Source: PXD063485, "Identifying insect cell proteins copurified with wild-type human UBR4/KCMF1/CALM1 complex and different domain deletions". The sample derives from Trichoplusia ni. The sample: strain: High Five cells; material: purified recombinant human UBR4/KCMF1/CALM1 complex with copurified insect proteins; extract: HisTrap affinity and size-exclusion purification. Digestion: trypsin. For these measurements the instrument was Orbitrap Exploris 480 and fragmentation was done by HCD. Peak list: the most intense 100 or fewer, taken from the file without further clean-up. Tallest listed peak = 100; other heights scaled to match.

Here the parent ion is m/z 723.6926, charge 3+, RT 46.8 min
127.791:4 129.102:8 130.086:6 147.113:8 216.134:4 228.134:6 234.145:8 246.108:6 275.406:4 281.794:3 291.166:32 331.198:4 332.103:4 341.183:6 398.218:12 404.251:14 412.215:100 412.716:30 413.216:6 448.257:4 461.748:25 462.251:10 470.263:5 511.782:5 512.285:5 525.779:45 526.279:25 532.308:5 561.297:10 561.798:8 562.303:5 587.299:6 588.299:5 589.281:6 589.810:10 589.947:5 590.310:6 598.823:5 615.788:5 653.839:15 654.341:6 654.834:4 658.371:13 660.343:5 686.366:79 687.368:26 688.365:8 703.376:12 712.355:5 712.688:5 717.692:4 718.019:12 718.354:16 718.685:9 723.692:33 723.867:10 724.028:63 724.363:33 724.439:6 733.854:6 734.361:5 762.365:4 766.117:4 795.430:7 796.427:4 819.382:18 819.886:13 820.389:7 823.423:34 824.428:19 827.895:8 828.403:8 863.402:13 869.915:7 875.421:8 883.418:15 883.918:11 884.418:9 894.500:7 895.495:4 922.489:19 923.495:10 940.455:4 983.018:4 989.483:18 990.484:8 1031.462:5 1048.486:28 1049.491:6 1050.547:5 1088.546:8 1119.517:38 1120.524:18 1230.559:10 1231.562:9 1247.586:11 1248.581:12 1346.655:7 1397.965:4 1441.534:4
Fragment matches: 412.22 is b6 2+; 686.37 is b5; 724.03 is parent 3+ M+1; 525.78 is b8 2+; 1119.52 is y11; 823.42 is b6; 724.36 is parent 3+ M+2; 723.69 is parent 3+; 291.17 is y3; 412.72 is b6 2+ M+1; 1048.49 is y10; 687.37 is b5 M+1; 526.28 is b8 2+ M+1; 461.75 is b7 2+; 824.43 is b6 M+1; 922.49 is b7; 1120.52 is y11 M+1; 819.38 is b14 2+; 718.35 is parent-NH3 3+ M+1; 653.84 is b11 2+; 883.42 is b15 2+; 404.25 is y4; 863.40 is y8; 819.89 is b14 2+ M+1; 658.37 is a5; 1248.58 is y12 M+1; 718.02 is parent-NH3 3+; 703.38 is y7; 883.92 is b15 2+ M+1; 1247.59 is y12; 561.30 is b9 2+; 923.50 is b7 M+1; 1230.56 is y12-NH3; 462.25 is b7 2+ M+1; 589.81 is b10 2+; 718.69 is parent-NH3 3+ M+2; 884.42 is b15 2+ M+2; 1231.56 is y12-NH3 M+1; 234.15 is y2; 561.80 is b9 2+ M+1; 688.37 is b5 M+2; 147.11 is y1; 129.10 is y1-H2O; 894.50 is a7; 1346.66 is y13; 795.43 is a6; 820.39 is b14 2+ M+2; 654.34 is b11 2+ M+1; 733.85 is b12 2+; 1049.49 is y10 M+1; 590.31 is b10 2+ M+1; 130.09 is y1-NH3; 413.22 is GNQI internal; 587.30 is b4; 228.13 is VQ internal; 562.30 is b9 2+ M+2; 532.31 is y5; 615.79 is y12-NH3 2+; 734.36 is b12 2+ M+1; 1031.46 is y10-NH3; 1050.55 is b8; 332.10 is C(+57.02)GN internal; 796.43 is a6 M+1; 762.37 is b13 2+; 717.69 is parent-H2O 3+; 216.13 is y2-H2O
Proposed sequence: (+57.02)-MREIVHVQAGQC(+57.02)GNQIGSK
Confidence: low, 40%
Not ruled out: MRE(+57.02)IVHVQAGQC(+57.02)GNQIGSK [very low, 15%]; M(+57.02)REIVHVQAGQC(+57.02)GNQIGSK [very low, 10%]; something else [very low, 35%]
The fragments leave the site open.